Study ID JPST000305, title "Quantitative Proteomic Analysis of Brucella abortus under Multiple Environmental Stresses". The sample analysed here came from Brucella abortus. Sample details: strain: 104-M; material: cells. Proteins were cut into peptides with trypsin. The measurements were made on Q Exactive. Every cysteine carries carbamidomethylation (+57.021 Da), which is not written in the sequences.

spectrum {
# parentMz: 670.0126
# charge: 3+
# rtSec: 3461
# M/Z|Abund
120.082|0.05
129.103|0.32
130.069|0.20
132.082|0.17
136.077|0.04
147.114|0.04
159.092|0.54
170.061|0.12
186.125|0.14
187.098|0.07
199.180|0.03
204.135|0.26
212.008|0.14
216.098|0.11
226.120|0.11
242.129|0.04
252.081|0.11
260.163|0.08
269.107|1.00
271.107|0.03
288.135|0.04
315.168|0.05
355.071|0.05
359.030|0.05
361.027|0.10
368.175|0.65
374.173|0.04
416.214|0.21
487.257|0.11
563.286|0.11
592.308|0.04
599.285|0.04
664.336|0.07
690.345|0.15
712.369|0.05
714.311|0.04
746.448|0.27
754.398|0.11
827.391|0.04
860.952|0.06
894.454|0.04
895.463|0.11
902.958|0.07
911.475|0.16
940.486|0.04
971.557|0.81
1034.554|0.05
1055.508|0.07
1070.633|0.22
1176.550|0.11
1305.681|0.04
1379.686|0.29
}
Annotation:
m/z 147.11: y1
m/z 204.14: y2
m/z 416.21: y4
m/z 563.29: y5
m/z 714.31: y6
m/z 827.39: y7
m/z 940.49: y8
m/z 1055.51: y9
m/z 1379.69: y12
m/z 690.35: y12^2
m/z 754.40: y13^2
m/z 860.95: y15^2
m/z 911.48: y16^2
m/z 288.14: b2
m/z 902.96: b15^2
m/z 129.10: y1-H2O
m/z 186.13: y2-H2O
m/z 664.34: parent-NH3^3
m/z 315.17: int(TNV)
m/z 120.08: immonium F
m/z 159.09: immonium W
Possible identities:
  WTNVKPQVDLIEFPDGK, carrying a sodium ion in place of a proton (+21.982 Da) at an undetermined site, probable
Protein: Adenosylhomocysteinase (ahcY, Q57AG3)
Organism: Brucella abortus
Observed mass: 2007.016 Da